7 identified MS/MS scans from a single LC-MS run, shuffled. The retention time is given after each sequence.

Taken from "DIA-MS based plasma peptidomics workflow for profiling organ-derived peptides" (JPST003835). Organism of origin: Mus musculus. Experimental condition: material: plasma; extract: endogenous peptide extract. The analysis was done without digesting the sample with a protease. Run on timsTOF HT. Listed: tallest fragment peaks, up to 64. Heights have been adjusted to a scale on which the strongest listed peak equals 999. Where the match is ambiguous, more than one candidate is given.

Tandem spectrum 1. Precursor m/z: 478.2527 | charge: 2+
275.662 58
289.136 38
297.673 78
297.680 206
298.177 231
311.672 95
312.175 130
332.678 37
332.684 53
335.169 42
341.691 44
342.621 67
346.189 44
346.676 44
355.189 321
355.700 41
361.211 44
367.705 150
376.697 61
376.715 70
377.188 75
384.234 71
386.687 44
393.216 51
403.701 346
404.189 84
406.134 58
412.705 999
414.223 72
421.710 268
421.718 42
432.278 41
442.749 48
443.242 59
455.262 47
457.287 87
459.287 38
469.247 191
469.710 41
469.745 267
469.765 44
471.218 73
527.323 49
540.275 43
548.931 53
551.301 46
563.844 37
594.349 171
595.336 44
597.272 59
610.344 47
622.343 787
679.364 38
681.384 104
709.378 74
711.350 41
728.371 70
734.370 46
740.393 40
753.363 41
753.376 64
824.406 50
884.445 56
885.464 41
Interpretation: AGVRTHSDL
Conf.: almost certain
Other candidates: nothing close
Interpreted peaks:
275.662 58 unassigned
289.136 38 unassigned
297.673 78 unassigned
297.680 206 unassigned
298.177 231 unassigned
311.672 95 b6 2+
312.175 130 unassigned
332.678 37 unassigned
332.684 53 unassigned
335.169 42 unassigned
341.691 44 unassigned
342.621 67 unassigned
346.189 44 b7-H2O 2+
346.676 44 b7-NH3 2+
355.189 321 b7 2+
355.700 41 unassigned
361.211 44 unassigned
367.705 150 unassigned
376.697 61 unassigned
376.715 70 unassigned
377.188 75 unassigned
384.234 71 b4
386.687 44 unassigned
393.216 51 unassigned
403.701 346 b8-H2O 2+
404.189 84 b8-NH3 2+
406.134 58 unassigned
412.705 999 b8 2+
414.223 72 y7 2+
421.710 268 unassigned
421.718 42 unassigned
432.278 41 unassigned
442.749 48 unassigned
443.242 59 unassigned
455.262 47 unassigned
457.287 87 unassigned
459.287 38 unassigned
469.247 191 prec-H2O 2+
469.710 41 unassigned
469.745 267 prec-NH3 2+
469.765 44 unassigned
471.218 73 y4
527.323 49 unassigned
540.275 43 unassigned
548.931 53 unassigned
551.301 46 unassigned
563.844 37 unassigned
594.349 171 a6
595.336 44 unassigned
597.272 59 unassigned
610.344 47 unassigned
622.343 787 b6
679.364 38 unassigned
681.384 104 a7
709.378 74 b7
711.350 41 y6-NH3
728.371 70 y6
734.370 46 unassigned
740.393 40 unassigned
753.363 41 unassigned
753.376 64 unassigned
824.406 50 b8
884.445 56 y8
885.464 41 unassigned
tR = 6.4 min

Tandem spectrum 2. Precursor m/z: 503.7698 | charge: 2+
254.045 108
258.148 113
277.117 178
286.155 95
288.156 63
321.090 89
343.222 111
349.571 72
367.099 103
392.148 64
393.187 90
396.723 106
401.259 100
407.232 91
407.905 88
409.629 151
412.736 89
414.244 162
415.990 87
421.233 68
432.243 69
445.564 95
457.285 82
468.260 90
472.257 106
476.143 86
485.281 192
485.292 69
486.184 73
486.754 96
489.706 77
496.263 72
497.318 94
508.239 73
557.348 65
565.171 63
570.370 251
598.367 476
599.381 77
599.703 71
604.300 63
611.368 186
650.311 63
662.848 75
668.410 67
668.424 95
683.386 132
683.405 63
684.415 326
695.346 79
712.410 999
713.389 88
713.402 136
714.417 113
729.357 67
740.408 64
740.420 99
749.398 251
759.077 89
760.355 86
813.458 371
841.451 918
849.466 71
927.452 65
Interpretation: TGVRAINEF
Conf.: almost certain
Other candidates: nothing close
Interpreted peaks:
254.045 108 unassigned
258.148 113 b3
277.117 178 y2-H2O
286.155 95 unassigned
288.156 63 unassigned
321.090 89 unassigned
343.222 111 unassigned
349.571 72 unassigned
367.099 103 unassigned
392.148 64 y3-NH3
393.187 90 unassigned
396.723 106 unassigned
401.259 100 unassigned
407.232 91 unassigned
407.905 88 unassigned
409.629 151 unassigned
412.736 89 unassigned
414.244 162 b4
415.990 87 unassigned
421.233 68 b8 2+
432.243 69 unassigned
445.564 95 unassigned
457.285 82 a5
468.260 90 b5-NH3
472.257 106 unassigned
476.143 86 unassigned
485.281 192 b5
485.292 69 unassigned
486.184 73 unassigned
486.754 96 unassigned
489.706 77 unassigned
496.263 72 unassigned
497.318 94 unassigned
508.239 73 unassigned
557.348 65 unassigned
565.171 63 unassigned
570.370 251 a6
598.367 476 b6
599.381 77 unassigned
599.703 71 unassigned
604.300 63 unassigned
611.368 186 unassigned
650.311 63 unassigned
662.848 75 unassigned
668.410 67 unassigned
668.424 95 unassigned
683.386 132 unassigned
683.405 63 unassigned
684.415 326 a7
695.346 79 unassigned
712.410 999 b7
713.389 88 unassigned
713.402 136 unassigned
714.417 113 unassigned
729.357 67 unassigned
740.408 64 unassigned
740.420 99 unassigned
749.398 251 y6
759.077 89 unassigned
760.355 86 unassigned
813.458 371 a8
841.451 918 b8
849.466 71 unassigned
927.452 65 unassigned
tR = 20.3 min

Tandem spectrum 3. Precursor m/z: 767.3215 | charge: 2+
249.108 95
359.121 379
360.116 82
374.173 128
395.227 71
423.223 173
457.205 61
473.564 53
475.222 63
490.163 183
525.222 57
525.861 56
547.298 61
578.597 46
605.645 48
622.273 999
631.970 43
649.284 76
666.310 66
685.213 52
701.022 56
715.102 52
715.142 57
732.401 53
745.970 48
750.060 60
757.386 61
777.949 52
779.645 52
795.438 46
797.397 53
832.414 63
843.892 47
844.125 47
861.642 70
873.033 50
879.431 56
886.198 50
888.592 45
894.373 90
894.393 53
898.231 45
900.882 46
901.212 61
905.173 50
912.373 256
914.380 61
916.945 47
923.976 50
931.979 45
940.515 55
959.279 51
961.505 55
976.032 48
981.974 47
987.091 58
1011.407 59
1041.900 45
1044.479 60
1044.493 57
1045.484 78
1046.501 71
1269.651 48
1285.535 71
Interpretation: DENMPDPLPEFTE
Conf.: almost certain
Other candidates: nothing close
Interpreted peaks:
249.108 95 y2
359.121 379 b3
360.116 82 unassigned
374.173 128 internal PEF
395.227 71 unassigned
423.223 173 internal PDPL
457.205 61 unassigned
473.564 53 unassigned
475.222 63 internal PEFT
490.163 183 b4
525.222 57 y4
525.861 56 unassigned
547.298 61 unassigned
578.597 46 unassigned
605.645 48 unassigned
622.273 999 y5
631.970 43 unassigned
649.284 76 unassigned
666.310 66 unassigned
685.213 52 b6-NH3
701.022 56 unassigned
715.102 52 unassigned
715.142 57 unassigned
732.401 53 unassigned
745.970 48 unassigned
750.060 60 unassigned
757.386 61 unassigned
777.949 52 unassigned
779.645 52 unassigned
795.438 46 unassigned
797.397 53 unassigned
832.414 63 y7
843.892 47 unassigned
844.125 47 unassigned
861.642 70 unassigned
873.033 50 unassigned
879.431 56 unassigned
886.198 50 unassigned
888.592 45 unassigned
894.373 90 b8-H2O
894.393 53 unassigned
898.231 45 unassigned
900.882 46 unassigned
901.212 61 unassigned
905.173 50 unassigned
912.373 256 b8
914.380 61 unassigned
916.945 47 unassigned
923.976 50 unassigned
931.979 45 unassigned
940.515 55 unassigned
959.279 51 unassigned
961.505 55 unassigned
976.032 48 unassigned
981.974 47 unassigned
987.091 58 unassigned
1011.407 59 unassigned
1041.900 45 unassigned
1044.479 60 unassigned
1044.493 57 y9
1045.484 78 unassigned
1046.501 71 unassigned
1269.651 48 unassigned
1285.535 71 b11
tR = 40.5 min

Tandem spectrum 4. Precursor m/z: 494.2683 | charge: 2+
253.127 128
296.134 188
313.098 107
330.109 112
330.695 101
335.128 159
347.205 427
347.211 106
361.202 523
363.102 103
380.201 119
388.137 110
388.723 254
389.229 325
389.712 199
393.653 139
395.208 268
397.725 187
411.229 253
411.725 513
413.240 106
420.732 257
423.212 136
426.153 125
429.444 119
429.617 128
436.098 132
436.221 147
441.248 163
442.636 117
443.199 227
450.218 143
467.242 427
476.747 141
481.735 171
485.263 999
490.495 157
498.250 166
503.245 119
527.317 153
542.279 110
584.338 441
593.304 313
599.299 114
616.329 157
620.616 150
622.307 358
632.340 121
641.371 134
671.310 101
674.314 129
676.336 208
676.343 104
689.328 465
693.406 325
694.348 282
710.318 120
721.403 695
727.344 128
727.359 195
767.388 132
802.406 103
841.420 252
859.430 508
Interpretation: KGIEVGHTF
Conf.: almost certain
Other candidates: nothing close
Interpreted peaks:
253.127 128 unassigned
296.134 188 internal GHT
313.098 107 unassigned
330.109 112 unassigned
330.695 101 unassigned
335.128 159 unassigned
347.205 427 unassigned
347.211 106 unassigned
361.202 523 b7 2+
363.102 103 unassigned
380.201 119 unassigned
388.137 110 unassigned
388.723 254 unassigned
389.229 325 unassigned
389.712 199 unassigned
393.653 139 unassigned
395.208 268 unassigned
397.725 187 unassigned
411.229 253 unassigned
411.725 513 b8 2+
413.240 106 unassigned
420.732 257 unassigned
423.212 136 unassigned
426.153 125 unassigned
429.444 119 unassigned
429.617 128 unassigned
436.098 132 unassigned
436.221 147 unassigned
441.248 163 unassigned
442.636 117 unassigned
443.199 227 y4-H2O
450.218 143 unassigned
467.242 427 unassigned
476.747 141 unassigned
481.735 171 unassigned
485.263 999 prec-H2O 2+
490.495 157 unassigned
498.250 166 unassigned
503.245 119 unassigned
527.317 153 b5
542.279 110 unassigned
584.338 441 b6
593.304 313 unassigned
599.299 114 unassigned
616.329 157 unassigned
620.616 150 unassigned
622.307 358 unassigned
632.340 121 unassigned
641.371 134 unassigned
671.310 101 y6-H2O
674.314 129 unassigned
676.336 208 unassigned
676.343 104 unassigned
689.328 465 y6
693.406 325 a7
694.348 282 unassigned
710.318 120 unassigned
721.403 695 b7
727.344 128 unassigned
727.359 195 unassigned
767.388 132 unassigned
802.406 103 y7
841.420 252 y8-H2O
859.430 508 y8
tR = 15.5 min

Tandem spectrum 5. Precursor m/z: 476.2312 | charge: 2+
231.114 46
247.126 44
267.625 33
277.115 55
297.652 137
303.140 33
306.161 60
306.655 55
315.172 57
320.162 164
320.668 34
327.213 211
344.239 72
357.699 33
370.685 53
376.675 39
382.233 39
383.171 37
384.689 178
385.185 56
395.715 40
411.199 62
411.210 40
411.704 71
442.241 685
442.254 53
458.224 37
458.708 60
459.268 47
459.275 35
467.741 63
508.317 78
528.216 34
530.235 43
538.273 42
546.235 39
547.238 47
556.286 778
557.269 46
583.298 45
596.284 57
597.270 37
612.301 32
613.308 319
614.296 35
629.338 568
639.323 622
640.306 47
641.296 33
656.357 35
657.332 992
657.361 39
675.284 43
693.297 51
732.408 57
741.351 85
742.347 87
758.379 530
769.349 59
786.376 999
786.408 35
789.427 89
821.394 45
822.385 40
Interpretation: RGLDNTEF
Conf.: highly likely
Other candidates: nothing close
Interpreted peaks:
231.114 46 unassigned
247.126 44 unassigned
267.625 33 unassigned
277.115 55 y2-H2O
297.652 137 unassigned
303.140 33 unassigned
306.161 60 unassigned
306.655 55 unassigned
315.172 57 unassigned
320.162 164 b6-H2O 2+
320.668 34 unassigned
327.213 211 b3
344.239 72 unassigned
357.699 33 unassigned
370.685 53 unassigned
376.675 39 unassigned
382.233 39 unassigned
383.171 37 unassigned
384.689 178 b7-H2O 2+
385.185 56 unassigned
395.715 40 unassigned
411.199 62 unassigned
411.210 40 unassigned
411.704 71 unassigned
442.241 685 b4
442.254 53 unassigned
458.224 37 unassigned
458.708 60 unassigned
459.268 47 unassigned
459.275 35 unassigned
467.741 63 unassigned
508.317 78 unassigned
528.216 34 unassigned
530.235 43 unassigned
538.273 42 b5-H2O
546.235 39 unassigned
547.238 47 unassigned
556.286 778 b5
557.269 46 unassigned
583.298 45 unassigned
596.284 57 unassigned
597.270 37 unassigned
612.301 32 unassigned
613.308 319 unassigned
614.296 35 unassigned
629.338 568 a6
639.323 622 b6-H2O
640.306 47 b6-NH3
641.296 33 unassigned
656.357 35 unassigned
657.332 992 b6
657.361 39 unassigned
675.284 43 unassigned
693.297 51 unassigned
732.408 57 unassigned
741.351 85 unassigned
742.347 87 unassigned
758.379 530 a7
769.349 59 b7-NH3
786.376 999 b7
786.408 35 unassigned
789.427 89 unassigned
821.394 45 unassigned
822.385 40 unassigned
tR = 16.1 min

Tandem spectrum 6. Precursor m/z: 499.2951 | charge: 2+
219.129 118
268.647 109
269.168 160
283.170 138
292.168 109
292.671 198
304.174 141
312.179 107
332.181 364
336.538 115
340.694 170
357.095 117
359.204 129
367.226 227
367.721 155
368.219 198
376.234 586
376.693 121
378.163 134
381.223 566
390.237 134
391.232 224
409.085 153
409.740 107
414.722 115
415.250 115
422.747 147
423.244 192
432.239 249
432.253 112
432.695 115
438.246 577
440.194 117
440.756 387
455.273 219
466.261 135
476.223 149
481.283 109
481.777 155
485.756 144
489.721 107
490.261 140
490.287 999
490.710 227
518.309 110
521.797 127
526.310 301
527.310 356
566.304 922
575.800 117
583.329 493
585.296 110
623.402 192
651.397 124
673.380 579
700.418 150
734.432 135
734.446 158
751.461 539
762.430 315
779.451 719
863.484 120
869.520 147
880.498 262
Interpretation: QGIRQPVTV
Conf.: almost certain
Other candidates: nothing close
Interpreted peaks:
219.129 118 unassigned
268.647 109 unassigned
269.168 160 unassigned
283.170 138 unassigned
292.168 109 b5 2+
292.671 198 unassigned
304.174 141 unassigned
312.179 107 unassigned
332.181 364 b6-NH3 2+
336.538 115 unassigned
340.694 170 b6 2+
357.095 117 unassigned
359.204 129 unassigned
367.226 227 unassigned
367.721 155 unassigned
368.219 198 unassigned
376.234 586 unassigned
376.693 121 unassigned
378.163 134 unassigned
381.223 566 b7-H2O 2+
390.237 134 unassigned
391.232 224 unassigned
409.085 153 unassigned
409.740 107 unassigned
414.722 115 unassigned
415.250 115 y4
422.747 147 unassigned
423.244 192 unassigned
432.239 249 b8-NH3 2+
432.253 112 unassigned
432.695 115 unassigned
438.246 577 b4-NH3
440.194 117 unassigned
440.756 387 b8 2+
455.273 219 b4
466.261 135 unassigned
476.223 149 unassigned
481.283 109 unassigned
481.777 155 unassigned
485.756 144 unassigned
489.721 107 unassigned
490.261 140 unassigned
490.287 999 prec-H2O 2+
490.710 227 unassigned
518.309 110 unassigned
521.797 127 unassigned
526.310 301 unassigned
527.310 356 unassigned
566.304 922 b5-NH3
575.800 117 unassigned
583.329 493 b5
585.296 110 unassigned
623.402 192 unassigned
651.397 124 unassigned
673.380 579 unassigned
700.418 150 unassigned
734.432 135 unassigned
734.446 158 unassigned
751.461 539 unassigned
762.430 315 b7-NH3
779.451 719 b7
863.484 120 unassigned
869.520 147 y8
880.498 262 b8
tR = 16.8 min

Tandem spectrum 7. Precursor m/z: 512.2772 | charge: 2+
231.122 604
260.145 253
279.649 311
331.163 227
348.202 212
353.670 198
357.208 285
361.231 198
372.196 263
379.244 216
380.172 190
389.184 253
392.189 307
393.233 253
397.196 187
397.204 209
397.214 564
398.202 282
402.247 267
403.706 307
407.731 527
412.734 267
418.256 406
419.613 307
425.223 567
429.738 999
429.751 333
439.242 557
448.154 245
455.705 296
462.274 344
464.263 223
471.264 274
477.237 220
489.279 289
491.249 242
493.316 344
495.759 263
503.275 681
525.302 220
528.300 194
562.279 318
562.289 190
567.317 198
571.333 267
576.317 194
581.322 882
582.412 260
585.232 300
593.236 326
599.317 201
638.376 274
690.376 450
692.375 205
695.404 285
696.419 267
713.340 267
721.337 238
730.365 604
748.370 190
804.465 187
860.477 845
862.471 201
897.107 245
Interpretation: YGIKHMKF
Conf.: almost certain
Other candidates: nothing close
Interpreted peaks:
231.122 604 unassigned
260.145 253 unassigned
279.649 311 unassigned
331.163 227 unassigned
348.202 212 unassigned
353.670 198 unassigned
357.208 285 unassigned
361.231 198 unassigned
372.196 263 unassigned
379.244 216 internal IKH
380.172 190 unassigned
389.184 253 unassigned
392.189 307 unassigned
393.233 253 unassigned
397.196 187 unassigned
397.204 209 internal KHM
397.214 564 unassigned
398.202 282 unassigned
402.247 267 unassigned
403.706 307 unassigned
407.731 527 unassigned
412.734 267 unassigned
418.256 406 unassigned
419.613 307 unassigned
425.223 567 y3
429.738 999 b7 2+
429.751 333 unassigned
439.242 557 unassigned
448.154 245 unassigned
455.705 296 unassigned
462.274 344 b4
464.263 223 unassigned
471.264 274 unassigned
477.237 220 unassigned
489.279 289 unassigned
491.249 242 unassigned
493.316 344 unassigned
495.759 263 unassigned
503.275 681 prec-H2O 2+
525.302 220 unassigned
528.300 194 unassigned
562.279 318 y4
562.289 190 unassigned
567.317 198 unassigned
571.333 267 unassigned
576.317 194 unassigned
581.322 882 b5-H2O
582.412 260 unassigned
585.232 300 unassigned
593.236 326 unassigned
599.317 201 unassigned
638.376 274 unassigned
690.376 450 y5
692.375 205 unassigned
695.404 285 unassigned
696.419 267 unassigned
713.340 267 b6-NH3
721.337 238 unassigned
730.365 604 b6
748.370 190 unassigned
804.465 187 unassigned
860.477 845 y7
862.471 201 unassigned
897.107 245 unassigned
tR = 13.1 min